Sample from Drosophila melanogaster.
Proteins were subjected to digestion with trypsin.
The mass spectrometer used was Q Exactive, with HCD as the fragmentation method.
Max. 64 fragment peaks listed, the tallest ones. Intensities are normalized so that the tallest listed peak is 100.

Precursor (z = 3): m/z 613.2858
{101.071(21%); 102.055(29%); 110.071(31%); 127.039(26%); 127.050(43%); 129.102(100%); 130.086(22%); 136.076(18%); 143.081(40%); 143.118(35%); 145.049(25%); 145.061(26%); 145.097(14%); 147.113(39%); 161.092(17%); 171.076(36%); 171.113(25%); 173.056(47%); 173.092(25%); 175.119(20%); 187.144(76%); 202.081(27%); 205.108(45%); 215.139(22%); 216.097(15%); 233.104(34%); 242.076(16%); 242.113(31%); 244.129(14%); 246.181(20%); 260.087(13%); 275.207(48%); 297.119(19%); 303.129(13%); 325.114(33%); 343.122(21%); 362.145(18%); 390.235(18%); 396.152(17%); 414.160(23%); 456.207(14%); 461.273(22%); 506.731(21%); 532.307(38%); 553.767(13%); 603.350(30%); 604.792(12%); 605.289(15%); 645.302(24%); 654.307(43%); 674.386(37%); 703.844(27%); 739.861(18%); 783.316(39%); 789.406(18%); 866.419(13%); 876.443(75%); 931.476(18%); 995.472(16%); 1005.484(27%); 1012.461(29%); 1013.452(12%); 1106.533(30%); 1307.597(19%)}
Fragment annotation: 147.11: y(1); 275.21: y(2); 390.24: y(3); 461.27: y(4); 532.31: y(5); 603.35: y(6); 674.39: y(7); 789.41: y(8); 876.44: y(9); 1005.48: y(10); 1106.53: y(11); 553.77: y(11)++; 1307.60: y(13); 654.31: y(13)++; 703.84: y(14)++; 173.06: b(2); 260.09: b(3); 129.10: y(1)-H2O; 130.09: y(1)-NH3; 645.30: y(13)-H2O++; 242.08: b(3)-H2O; 343.12: b(4)-H2O; 414.16: b(5)-H2O; 145.06: a(2); 303.13: int(SNT); 102.06: immonium E
Ranking:
1) GDSTAVSNTESDAAAADKK | 99%
Modified residues: none
Elemental formula: C72H120N22O34
Monoisotopic mass: 1836.8337 Da
Bond coverage: 15 of 18
Protein: Protein DEK (Dek, Q8T0D3)
Taxon: Drosophila melanogaster